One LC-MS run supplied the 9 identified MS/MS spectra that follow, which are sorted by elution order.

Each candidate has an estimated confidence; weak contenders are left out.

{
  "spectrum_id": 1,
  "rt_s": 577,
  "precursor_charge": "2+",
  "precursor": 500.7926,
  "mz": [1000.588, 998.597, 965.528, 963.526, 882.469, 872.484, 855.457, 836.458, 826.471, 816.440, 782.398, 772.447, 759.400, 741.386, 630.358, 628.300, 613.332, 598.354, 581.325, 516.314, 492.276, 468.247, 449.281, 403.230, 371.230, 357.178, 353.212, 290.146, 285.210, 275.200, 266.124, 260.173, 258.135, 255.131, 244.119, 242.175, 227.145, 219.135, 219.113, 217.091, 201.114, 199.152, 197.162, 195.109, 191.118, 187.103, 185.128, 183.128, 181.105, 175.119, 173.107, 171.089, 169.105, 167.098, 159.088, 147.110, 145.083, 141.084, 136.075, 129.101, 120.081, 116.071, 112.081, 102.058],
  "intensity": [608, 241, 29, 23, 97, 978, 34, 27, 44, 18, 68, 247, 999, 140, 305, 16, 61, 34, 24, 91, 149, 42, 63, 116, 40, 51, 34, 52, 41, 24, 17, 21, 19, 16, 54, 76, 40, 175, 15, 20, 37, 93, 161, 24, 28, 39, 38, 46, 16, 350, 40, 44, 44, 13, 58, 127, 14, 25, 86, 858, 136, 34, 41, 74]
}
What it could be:
1) KLENIIDR - high
Labelled peaks: 175.12 (y(1)), 290.15 (y(2)), 403.23 (y(3)), 516.31 (y(4)), 630.36 (y(5)), 759.40 (y(6)), 872.48 (y(7)), 371.23 (b(3)), 598.35 (b(5)), 826.47 (b(7)), 613.33 (y(5)-17), 741.39 (y(6)-18), 855.46 (y(7)-17), 468.25 (b(4)-17), 581.33 (b(5)-17), 492.28 (parent-17(2+)), 357.18 (internal LEN)

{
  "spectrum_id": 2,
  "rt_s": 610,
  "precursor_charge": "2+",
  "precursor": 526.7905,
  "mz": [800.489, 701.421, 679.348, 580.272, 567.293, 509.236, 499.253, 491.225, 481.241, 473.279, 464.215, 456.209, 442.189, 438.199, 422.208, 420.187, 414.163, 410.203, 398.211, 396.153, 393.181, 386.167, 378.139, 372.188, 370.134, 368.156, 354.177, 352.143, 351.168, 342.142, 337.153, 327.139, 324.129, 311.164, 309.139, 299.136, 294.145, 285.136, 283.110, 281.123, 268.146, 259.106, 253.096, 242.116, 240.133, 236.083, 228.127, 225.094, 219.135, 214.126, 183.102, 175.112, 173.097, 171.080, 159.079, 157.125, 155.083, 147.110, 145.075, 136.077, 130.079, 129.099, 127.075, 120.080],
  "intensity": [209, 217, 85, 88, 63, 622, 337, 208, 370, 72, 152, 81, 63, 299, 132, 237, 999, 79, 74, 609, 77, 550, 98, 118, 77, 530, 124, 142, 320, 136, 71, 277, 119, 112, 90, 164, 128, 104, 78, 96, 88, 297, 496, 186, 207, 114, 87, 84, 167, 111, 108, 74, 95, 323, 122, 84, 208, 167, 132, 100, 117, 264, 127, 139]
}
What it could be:
1) DHVVEVNLK - fairly high
Labelled peaks: 147.11 (y(1)), 701.42 (y(6)), 800.49 (y(7)), 253.10 (b(2)), 580.27 (b(5)), 679.35 (b(6))

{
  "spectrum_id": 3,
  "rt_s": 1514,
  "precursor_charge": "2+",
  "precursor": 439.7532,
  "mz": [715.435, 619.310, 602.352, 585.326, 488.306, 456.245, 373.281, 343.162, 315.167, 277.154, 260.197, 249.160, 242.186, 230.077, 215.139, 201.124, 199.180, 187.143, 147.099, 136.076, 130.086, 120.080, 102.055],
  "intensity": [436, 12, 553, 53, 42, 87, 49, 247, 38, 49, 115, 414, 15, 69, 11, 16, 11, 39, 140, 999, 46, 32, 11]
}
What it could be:
1) YLNDIIK - high
Labelled peaks: 260.20 (y(2)), 373.28 (y(3)), 488.31 (y(4)), 602.35 (y(5)), 715.44 (y(6)), 277.15 (b(2)), 619.31 (b(5)), 130.09 (y(1)-17), 242.19 (y(2)-18), 585.33 (y(5)-17), 249.16 (a(2)), 230.08 (internal ND), 343.16 (internal LND), 456.25 (internal LNDI), 136.08 (immonium Y)

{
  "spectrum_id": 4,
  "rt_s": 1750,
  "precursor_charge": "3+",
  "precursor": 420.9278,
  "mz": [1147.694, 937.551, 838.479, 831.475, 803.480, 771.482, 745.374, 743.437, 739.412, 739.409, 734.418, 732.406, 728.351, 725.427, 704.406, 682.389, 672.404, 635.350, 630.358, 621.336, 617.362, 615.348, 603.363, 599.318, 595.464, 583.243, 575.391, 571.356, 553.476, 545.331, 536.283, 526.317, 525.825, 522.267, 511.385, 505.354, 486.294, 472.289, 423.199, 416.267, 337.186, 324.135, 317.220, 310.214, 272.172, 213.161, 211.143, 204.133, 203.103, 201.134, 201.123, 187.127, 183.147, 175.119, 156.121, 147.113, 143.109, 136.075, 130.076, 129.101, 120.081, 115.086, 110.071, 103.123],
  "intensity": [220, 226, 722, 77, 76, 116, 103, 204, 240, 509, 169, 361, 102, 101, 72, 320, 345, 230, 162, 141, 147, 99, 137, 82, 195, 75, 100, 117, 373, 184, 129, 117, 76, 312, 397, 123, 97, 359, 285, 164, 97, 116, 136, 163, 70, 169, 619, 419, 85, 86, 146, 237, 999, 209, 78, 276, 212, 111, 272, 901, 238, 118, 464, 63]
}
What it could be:
1) LPLVVGHEVIGK - high
Labelled peaks: 147.11 (y(1)), 204.13 (y(2)), 317.22 (y(3)), 545.33 (y(5)), 682.39 (y(6)), 739.41 (y(7)), 838.48 (y(8)), 937.55 (y(9)), 525.83 (y(10)(2+)), 1147.69 (y(11)), 211.14 (b(2)), 129.10 (y(1)-18), 183.15 (a(2)), 310.21 (internal PLV), 423.20 (internal VGHE), 603.36 (internal PLVVGH), 110.07 (immonium H)

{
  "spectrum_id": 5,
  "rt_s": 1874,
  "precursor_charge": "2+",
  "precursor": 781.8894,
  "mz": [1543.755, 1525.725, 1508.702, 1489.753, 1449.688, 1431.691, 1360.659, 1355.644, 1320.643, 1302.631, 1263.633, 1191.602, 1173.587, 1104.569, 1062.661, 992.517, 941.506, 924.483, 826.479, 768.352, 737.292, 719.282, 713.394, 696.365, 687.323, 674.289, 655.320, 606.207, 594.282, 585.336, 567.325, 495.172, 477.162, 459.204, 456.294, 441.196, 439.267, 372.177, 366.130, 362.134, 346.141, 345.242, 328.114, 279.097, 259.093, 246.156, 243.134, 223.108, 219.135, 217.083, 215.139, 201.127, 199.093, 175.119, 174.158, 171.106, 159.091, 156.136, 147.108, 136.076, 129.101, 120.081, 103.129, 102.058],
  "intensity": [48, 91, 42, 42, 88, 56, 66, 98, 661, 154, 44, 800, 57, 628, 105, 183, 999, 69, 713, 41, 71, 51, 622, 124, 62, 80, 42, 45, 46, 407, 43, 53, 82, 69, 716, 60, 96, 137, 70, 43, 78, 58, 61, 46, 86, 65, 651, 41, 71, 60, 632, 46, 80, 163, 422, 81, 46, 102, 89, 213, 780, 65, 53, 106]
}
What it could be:
1) LEESYDLQEPLAR - high
Labelled peaks: 175.12 (y(1)), 246.16 (y(2)), 456.29 (y(4)), 585.34 (y(5)), 713.39 (y(6)), 826.48 (y(7)), 941.51 (y(8)), 1104.57 (y(9)), 1191.60 (y(10)), 1320.64 (y(11)), 1449.69 (y(12)), 243.13 (b(2)), 372.18 (b(3)), 459.20 (b(4)), 439.27 (y(4)-17), 567.33 (y(5)-18), 696.37 (y(6)-17), 924.48 (y(8)-17), 1173.59 (y(10)-18), 1302.63 (y(11)-18), 441.20 (b(4)-18), 719.28 (b(6)-18), 215.14 (a(2)), 217.08 (internal ES), 259.09 (internal EE), 279.10 (internal YD), 366.13 (internal SYD), 495.17 (internal ESYD), 136.08 (immonium Y)

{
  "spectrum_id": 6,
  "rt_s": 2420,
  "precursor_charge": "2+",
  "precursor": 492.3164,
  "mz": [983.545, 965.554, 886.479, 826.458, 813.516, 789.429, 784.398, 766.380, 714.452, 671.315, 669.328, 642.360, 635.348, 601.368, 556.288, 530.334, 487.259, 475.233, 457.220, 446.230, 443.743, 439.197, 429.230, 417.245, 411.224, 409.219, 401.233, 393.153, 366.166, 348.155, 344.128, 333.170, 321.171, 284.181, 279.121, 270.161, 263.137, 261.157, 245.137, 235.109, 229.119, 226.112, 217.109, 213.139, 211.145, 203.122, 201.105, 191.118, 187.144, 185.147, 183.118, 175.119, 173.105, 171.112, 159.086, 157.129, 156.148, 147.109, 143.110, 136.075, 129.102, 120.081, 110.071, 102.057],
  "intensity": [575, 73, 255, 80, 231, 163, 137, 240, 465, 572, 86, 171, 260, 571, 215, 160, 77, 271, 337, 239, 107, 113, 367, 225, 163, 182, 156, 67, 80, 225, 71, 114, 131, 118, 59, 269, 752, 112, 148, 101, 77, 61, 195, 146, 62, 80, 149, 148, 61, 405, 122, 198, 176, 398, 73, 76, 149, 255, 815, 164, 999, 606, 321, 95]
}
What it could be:
1) GIVIALVGNK - fairly high
Labelled peaks: 261.16 (y(2)), 417.25 (y(4)), 530.33 (y(5)), 601.37 (y(6)), 714.45 (y(7)), 813.52 (y(8)), 171.11 (b(2)), 129.10 (y(1)-18)

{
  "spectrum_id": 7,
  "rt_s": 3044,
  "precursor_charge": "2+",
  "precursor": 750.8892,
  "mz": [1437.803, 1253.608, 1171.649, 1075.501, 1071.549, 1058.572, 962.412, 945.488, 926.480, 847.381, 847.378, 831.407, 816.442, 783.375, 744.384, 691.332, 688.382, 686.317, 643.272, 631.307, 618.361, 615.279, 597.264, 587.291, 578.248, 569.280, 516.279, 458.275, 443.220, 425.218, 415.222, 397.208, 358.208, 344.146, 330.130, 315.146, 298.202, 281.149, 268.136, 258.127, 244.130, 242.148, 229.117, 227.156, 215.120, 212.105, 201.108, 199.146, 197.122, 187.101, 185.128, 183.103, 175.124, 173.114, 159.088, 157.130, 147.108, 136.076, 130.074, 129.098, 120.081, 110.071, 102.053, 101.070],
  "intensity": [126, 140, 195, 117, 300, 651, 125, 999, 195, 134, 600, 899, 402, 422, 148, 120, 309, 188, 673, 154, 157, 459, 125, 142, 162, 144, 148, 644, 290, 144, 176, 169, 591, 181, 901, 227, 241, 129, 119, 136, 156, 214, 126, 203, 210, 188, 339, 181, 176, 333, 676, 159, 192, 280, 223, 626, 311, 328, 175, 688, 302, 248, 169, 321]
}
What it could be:
1) EAELLEQMVPSVR - high
Labelled peaks: 458.28 (y(4)), 688.38 (y(6)), 816.44 (y(7)), 945.49 (y(8)), 1058.57 (y(9)), 1171.65 (y(10)), 330.13 (b(3)), 443.22 (b(4)), 102.05 (a(1)), 415.22 (a(4)), 101.07 (immonium Q)

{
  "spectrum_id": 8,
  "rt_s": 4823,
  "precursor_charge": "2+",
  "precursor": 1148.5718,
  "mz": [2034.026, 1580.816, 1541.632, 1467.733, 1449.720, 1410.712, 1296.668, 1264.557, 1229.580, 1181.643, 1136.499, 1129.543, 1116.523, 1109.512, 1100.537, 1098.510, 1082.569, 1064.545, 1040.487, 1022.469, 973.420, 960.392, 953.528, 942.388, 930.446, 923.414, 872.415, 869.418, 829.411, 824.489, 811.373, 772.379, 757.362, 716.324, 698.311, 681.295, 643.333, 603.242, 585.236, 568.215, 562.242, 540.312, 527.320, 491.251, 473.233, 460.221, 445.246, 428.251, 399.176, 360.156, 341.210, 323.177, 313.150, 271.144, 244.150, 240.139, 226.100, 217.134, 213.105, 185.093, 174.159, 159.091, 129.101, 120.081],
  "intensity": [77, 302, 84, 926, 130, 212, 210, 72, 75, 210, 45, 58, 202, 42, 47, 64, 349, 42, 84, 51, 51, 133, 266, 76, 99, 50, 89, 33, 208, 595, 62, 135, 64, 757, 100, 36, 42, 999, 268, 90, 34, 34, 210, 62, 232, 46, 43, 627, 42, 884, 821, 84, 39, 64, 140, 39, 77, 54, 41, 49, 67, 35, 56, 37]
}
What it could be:
1) [Acetyl]-SNPFDLLGNDVEEPTVVSPPK - high
Labelled peaks: 428.25 (y(4)), 527.32 (y(5)), 824.49 (y(8)), 953.53 (y(9)), 1082.57 (y(10)), 1181.64 (y(11)), 1296.67 (y(12)), 1410.71 (y(13)), 1467.73 (y(14)), 1580.82 (y(15)), 603.24 (b(5)), 716.32 (b(6)), 829.41 (b(7)), 129.10 (y(1)-18), 1449.72 (y(14)-18), 585.24 (b(5)-18), 698.31 (b(6)-18), 313.15 (a(3)), 185.09 (internal SP), 360.16 (internal PFD), 120.08 (immonium F)

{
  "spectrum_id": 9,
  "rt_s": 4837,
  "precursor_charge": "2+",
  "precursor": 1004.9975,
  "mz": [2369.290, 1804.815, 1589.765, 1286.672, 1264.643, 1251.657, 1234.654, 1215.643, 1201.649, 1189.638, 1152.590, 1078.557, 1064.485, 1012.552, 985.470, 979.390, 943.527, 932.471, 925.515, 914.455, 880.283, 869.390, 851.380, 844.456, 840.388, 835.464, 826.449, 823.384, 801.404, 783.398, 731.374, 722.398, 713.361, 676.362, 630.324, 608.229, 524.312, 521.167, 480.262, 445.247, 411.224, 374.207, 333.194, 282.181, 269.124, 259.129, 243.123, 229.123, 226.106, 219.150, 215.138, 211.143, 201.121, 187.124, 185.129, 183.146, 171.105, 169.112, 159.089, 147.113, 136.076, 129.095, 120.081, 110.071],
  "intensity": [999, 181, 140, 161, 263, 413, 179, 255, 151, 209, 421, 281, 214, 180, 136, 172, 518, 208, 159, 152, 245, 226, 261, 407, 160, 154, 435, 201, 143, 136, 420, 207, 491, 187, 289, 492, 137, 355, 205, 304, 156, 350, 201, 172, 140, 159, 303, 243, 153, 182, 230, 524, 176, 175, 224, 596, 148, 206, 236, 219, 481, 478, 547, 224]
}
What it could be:
1) FVNQQQWNEILEFWK - fairly high
Labelled peaks: 147.11 (y(1)), 333.19 (y(2)), 480.26 (y(3)), 722.40 (y(5)), 835.46 (y(6)), 1078.56 (y(8)), 1264.64 (y(9)), 219.15 (a(2)), 120.08 (immonium F), 159.09 (immonium W)

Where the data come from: Peptides were produced with trypsin as the protease.